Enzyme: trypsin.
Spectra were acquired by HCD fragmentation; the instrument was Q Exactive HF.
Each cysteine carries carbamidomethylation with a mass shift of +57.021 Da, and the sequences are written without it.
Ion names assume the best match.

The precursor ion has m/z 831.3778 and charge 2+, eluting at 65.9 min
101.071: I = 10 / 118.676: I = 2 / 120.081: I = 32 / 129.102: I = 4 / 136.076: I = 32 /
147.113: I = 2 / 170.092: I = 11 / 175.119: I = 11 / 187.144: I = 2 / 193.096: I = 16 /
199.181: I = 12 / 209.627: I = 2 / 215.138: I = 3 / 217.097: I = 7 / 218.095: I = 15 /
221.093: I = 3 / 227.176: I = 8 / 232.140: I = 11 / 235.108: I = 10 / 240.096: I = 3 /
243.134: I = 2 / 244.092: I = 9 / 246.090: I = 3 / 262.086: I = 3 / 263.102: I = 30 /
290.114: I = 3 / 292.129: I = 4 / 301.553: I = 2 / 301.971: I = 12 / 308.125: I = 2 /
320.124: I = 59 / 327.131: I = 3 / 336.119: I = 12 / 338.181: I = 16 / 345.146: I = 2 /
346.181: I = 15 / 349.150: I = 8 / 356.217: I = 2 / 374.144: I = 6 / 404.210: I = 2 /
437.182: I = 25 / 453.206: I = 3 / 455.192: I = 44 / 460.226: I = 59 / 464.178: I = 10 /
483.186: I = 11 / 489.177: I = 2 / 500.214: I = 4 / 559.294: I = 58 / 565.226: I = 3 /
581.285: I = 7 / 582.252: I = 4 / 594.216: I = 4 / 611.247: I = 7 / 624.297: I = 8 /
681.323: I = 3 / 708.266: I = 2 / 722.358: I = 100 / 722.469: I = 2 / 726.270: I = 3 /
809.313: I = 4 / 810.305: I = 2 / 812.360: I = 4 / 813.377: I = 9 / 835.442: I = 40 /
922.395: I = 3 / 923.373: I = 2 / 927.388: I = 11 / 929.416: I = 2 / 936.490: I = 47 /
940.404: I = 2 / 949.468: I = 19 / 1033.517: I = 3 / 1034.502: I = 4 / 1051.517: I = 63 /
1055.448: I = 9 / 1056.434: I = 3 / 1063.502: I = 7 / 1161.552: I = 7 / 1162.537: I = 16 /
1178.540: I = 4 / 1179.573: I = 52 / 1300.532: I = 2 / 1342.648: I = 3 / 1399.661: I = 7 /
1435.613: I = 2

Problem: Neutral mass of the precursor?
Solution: 1660.741 Da, i.e. (m/z − 1.00728) × 2.

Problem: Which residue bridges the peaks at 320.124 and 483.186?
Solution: The residue mass of tyrosine (Y) is 163.063, which matches the gap of 163.062.

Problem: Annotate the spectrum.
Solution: 175.119 [y1 +R], 232.140 [y2 +G], 346.181 [y3 +N], 460.226 [y4 +N], 559.294 [y5 +V], 722.358 [y6 +Y], 835.442 [y7 +L], 936.490 [y8 +T], 1051.517 [y9 +D], 1179.573 [y10 +Q], 1342.648 [y11 +Y], 1399.661 [y12 +G], 263.102 [b2 +FD], 320.124 [b3 +G], 483.186 [b4 +Y], 611.247 [b5 +Q], 726.270 [b6 +D], 940.404 [b8 +TL], 1162.537 [y10-NH3], 581.285 [y10-H2O++], 594.216 [b5-NH3], 708.266 [b6-H2O], 809.313 [b7-H2O], 922.395 [b8-H2O], 923.373 [b8-NH3], 235.108 [a2], 292.129 [a3], 455.192 [a4], 187.144 [int. TL-CO], 193.096 [int. GY-CO], 215.138 [int. TL], 221.093 [int. GY], 244.092 [int. QD], 336.119 [int. DGY], 349.150 [int. GYQ], 464.178 [int. DGYQ], 101.071 [immonium Q], 120.081 [immonium F], 136.076 [immonium Y]

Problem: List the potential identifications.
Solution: FDGYQDTLYVNNGR (confidence 0.99)

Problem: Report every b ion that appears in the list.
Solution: b2, b3, b4, b5, b6 and b8.

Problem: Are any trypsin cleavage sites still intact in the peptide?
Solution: Zero.